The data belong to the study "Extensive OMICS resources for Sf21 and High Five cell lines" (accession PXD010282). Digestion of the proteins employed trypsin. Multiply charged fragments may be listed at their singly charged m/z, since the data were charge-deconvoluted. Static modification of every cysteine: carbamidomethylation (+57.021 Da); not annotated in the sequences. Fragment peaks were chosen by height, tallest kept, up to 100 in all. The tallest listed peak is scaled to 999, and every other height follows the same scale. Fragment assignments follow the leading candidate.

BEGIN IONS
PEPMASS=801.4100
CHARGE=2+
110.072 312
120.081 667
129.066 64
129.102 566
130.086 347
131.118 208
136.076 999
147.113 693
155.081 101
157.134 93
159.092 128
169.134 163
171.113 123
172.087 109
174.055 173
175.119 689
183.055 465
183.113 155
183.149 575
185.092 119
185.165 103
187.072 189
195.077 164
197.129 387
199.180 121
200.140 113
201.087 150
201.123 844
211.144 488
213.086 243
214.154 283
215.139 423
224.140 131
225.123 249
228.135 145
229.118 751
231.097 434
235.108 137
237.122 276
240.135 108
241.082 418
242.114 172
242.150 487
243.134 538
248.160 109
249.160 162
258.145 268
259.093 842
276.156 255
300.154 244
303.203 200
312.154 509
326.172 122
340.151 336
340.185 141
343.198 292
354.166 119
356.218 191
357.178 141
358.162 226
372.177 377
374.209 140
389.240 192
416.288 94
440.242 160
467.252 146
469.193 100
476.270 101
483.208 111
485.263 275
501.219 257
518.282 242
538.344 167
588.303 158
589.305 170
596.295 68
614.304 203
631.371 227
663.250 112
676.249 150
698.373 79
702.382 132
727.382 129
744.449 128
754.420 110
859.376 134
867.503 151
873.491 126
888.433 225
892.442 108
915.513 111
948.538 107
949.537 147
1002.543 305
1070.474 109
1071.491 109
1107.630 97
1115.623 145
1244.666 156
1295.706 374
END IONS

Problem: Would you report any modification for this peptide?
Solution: Modifications to report: none.

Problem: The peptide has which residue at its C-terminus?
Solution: Residue: lysine (K).

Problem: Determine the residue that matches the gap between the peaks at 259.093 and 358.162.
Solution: Delta = 99.069; match: valine (V) (residue mass 99.068).

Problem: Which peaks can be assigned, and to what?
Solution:
147.113 → y1 +K
276.156 → y2 +E
389.240 → y3 +I
518.282 → y4 +E
631.371 → y5 +L
744.449 → y6 +I
873.491 → y7 +E
1002.543 → y8 +E
1115.623 → y9 +L
1244.666 → y10 +E
259.093 → b2 +EE
358.162 → b3 +V
129.102 → y1-H2O
130.086 → y1-NH3
258.145 → y2-H2O
241.082 → b2-H2O
340.151 → b3-H2O
469.193 → b4-H2O
231.097 → a2
354.166 → internal ELE-H2O
356.218 → internal EIL
372.177 → internal ELE
485.263 → internal LEEI
501.219 → internal ELEE

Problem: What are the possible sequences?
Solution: EEVELEEILEIEK, very strong, 99%

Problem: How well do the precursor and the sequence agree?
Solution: Theoretical m/z = 801.4115, thus error = -1.8 ppm.

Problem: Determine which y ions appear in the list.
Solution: y1, y2, y3, y4, y5, y6, y7, y8, y9 and y10.

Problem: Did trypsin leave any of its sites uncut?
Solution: Missed cleavages: none.

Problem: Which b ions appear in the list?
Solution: b2 and b3.